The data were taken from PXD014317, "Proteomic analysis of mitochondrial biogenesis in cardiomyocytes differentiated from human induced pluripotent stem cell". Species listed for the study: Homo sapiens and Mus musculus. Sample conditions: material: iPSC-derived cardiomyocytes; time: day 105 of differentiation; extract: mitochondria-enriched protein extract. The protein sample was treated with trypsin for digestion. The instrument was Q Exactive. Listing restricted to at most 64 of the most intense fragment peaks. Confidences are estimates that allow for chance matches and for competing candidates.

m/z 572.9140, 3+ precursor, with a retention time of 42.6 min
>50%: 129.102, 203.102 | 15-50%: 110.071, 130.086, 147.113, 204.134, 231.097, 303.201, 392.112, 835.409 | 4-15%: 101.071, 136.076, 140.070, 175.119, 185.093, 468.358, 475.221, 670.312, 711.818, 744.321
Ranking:
1. TEM[Oxidation]EDLM[Oxidation]SSKDDVGK (90%)
Molecular formula: C67H113N17O31S2
Intensity explained: 74%
Bonds covered: 6 of 14
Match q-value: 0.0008
Observed mass: 1715.720 Da
Assignments: {"147.113": "y(1)", "204.134": "y(2)", "303.201": "y(3)", "835.409": "y(8)", "670.312": "y(12) 2+", "231.097": "b(2)", "129.102": "y(1)-H2O", "130.086": "y(1)-NH3", "203.102": "a(2)", "392.112": "internal M[Oxidation]ED"}